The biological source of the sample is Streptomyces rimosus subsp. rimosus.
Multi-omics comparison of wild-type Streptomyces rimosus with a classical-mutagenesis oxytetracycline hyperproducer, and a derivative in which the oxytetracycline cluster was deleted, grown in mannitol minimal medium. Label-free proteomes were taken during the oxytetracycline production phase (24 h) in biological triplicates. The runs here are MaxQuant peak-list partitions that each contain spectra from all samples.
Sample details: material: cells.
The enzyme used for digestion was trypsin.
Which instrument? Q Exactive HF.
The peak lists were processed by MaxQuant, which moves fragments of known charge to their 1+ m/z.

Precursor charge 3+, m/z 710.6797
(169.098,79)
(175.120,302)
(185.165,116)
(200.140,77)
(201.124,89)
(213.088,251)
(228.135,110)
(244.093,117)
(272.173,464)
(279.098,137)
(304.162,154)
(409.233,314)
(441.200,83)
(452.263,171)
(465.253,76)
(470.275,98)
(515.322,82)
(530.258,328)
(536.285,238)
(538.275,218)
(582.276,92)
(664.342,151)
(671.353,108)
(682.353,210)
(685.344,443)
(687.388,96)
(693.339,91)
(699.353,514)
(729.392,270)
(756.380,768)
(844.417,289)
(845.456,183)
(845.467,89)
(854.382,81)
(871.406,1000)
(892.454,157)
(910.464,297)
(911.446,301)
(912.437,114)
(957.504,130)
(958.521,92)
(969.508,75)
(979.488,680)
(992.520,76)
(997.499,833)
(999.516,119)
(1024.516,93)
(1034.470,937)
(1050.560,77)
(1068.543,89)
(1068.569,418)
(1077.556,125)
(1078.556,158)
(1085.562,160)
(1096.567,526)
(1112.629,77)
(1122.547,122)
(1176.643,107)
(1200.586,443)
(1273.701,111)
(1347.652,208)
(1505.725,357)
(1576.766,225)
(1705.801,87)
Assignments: 871.41 = y7+ | 1034.47 = y8+ | 997.50 = b9+ | 756.38 = y6+ | 979.49 = b9-H2O+ | 1096.57 = b10+ | 272.17 = y2+ | 685.34 = y5+ | 1068.57 = a10+ | 409.23 = y3+ | 175.12 = y1+ | 910.46 = b8+ | 213.09 = internal-PD | 538.28 = y4+ | 682.35 = b6+ | 452.26 = b4-H2O+ | 1078.56 = b10-H2O+ | 892.45 = b8-H2O+ | 664.34 = b6-H2O+ | 279.10 = internal-YD | 470.28 = b4+ | 441.20 = internal-PDID | 854.38 = y7-NH3+ | 969.51 = a9+
Rank 1: EALRPDIDSVYDAFEHPR (very high)
Modified residues: none | Chemical formula: C94H140N26O31 | Calculated monoisotopic mass: 2129.0178 Da | Explained intensity: 58%